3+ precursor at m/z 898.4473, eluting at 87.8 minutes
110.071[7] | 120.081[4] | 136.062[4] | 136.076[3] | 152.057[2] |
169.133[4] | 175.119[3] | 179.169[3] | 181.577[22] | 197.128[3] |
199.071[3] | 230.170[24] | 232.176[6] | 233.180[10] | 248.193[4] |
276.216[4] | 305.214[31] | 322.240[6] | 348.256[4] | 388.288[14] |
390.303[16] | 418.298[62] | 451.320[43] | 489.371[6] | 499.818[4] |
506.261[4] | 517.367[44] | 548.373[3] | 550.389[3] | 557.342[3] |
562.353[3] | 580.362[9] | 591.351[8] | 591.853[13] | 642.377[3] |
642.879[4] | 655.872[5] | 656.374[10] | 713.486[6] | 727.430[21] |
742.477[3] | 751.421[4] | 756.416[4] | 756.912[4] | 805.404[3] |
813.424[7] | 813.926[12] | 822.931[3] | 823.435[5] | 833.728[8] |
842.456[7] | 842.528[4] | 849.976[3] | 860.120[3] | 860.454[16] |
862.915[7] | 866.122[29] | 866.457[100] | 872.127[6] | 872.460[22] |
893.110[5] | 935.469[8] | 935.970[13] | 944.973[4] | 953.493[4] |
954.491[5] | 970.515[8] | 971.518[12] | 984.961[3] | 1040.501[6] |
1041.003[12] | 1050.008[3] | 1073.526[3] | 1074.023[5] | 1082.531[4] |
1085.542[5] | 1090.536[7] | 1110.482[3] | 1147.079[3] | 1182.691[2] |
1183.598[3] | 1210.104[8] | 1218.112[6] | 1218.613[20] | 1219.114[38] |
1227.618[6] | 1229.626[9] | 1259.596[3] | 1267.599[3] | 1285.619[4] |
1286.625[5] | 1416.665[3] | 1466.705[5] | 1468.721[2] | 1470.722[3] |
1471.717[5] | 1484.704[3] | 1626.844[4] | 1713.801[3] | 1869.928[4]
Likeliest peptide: [TMTpro]-LVPVERNS[Phospho]EAEDQDFEK[TMTpro]
Chance of being right: 99%
Modified residues: a TMTpro tag on the N-terminus, phosphorylation on S8 and a TMTpro tag on K17; Formula: C101[13C]14H184N25[15N]4O42P; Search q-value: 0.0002; Order taken from the database: P3-V4, N7-E9, A10-E11
Peak identities: b1 = 418.298, b2 = 517.367, y1 = 451.320, whole tag = 305.214, y3 = 727.430, a1 = 390.303, b12-H3PO4++ 13C = 813.926, y2 = 580.362, b8-H3PO4++ = 591.351, y5 = 970.515, y4 = 842.456, b12-H3PO4++ = 813.424, a2 = 489.371, b4 = 713.486, b9-H3PO4++ = 655.872, y8 13C = 1286.625, y6 = 1085.542, y5-NH3 13C = 954.491, F immonium = 120.081, y5-NH3 = 953.493, y8 = 1285.619, b5 = 842.528, b6++ = 499.818, y2-H2O = 562.353

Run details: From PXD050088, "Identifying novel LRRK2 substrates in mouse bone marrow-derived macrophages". Sampled organism(s): Mus musculus. Sample conditions: material: bone marrow-derived macrophages. The protein sample was treated with trypsin for digestion. Acquisition details: instrument Orbitrap Eclipse, fragmentation HCD.